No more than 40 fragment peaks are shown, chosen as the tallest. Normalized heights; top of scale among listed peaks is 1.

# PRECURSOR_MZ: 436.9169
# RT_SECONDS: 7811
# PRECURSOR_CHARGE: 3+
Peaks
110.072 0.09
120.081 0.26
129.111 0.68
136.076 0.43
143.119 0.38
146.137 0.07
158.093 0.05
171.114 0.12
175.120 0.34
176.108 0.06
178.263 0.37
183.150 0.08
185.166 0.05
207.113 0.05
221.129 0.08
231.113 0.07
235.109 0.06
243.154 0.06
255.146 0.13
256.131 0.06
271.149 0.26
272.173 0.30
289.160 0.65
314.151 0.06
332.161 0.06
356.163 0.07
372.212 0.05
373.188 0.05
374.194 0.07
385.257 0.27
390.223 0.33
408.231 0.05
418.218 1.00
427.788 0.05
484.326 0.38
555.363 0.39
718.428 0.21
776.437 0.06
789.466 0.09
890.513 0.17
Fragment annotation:
mz,ion
120.081,F immonium
136.076,Y immonium
143.119,a(2)
158.093,y(1)-NH3
171.114,b(2)
175.120,y(1)
207.113,internal AY-CO
235.109,internal AY
255.146,y(2)-NH3
272.173,y(2)
385.257,y(3)
484.326,y(4)
555.363,y(5)
718.428,y(6)
789.466,y(7)
890.513,y(8)
Best candidate: AVFTTAYAVIPR, probability 0.99
Formula: C62H97N15O16 | Calculated monoisotopic mass: 1307.7238 Da | Mass error: +3.9 ppm | Matched intensity: 45% | Backbone bonds with an ion: 9 of 11 | Protein: Hypothetical conserved protein (RHE_PE00346, Q2K0Y5) | Precursor neutral mass: 1307.729 Da | Order not shown by the fragments: A1-V2, F3-T4

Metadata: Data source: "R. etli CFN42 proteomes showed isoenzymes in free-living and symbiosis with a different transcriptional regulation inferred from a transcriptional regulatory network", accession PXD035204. Sample source (organism): Rhizobium etli CFN 42. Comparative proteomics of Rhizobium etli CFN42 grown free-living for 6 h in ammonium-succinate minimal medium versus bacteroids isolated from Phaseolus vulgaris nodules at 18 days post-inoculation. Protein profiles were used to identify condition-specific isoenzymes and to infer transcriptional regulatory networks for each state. Conditions of this sample: strain: CFN42; material: bacteroids from root nodules; setting: symbiosis with Phaseolus vulgaris; time: 18 days post-inoculation. Enzyme: trypsin. MS/MS on LTQ, fragmentation by HCD.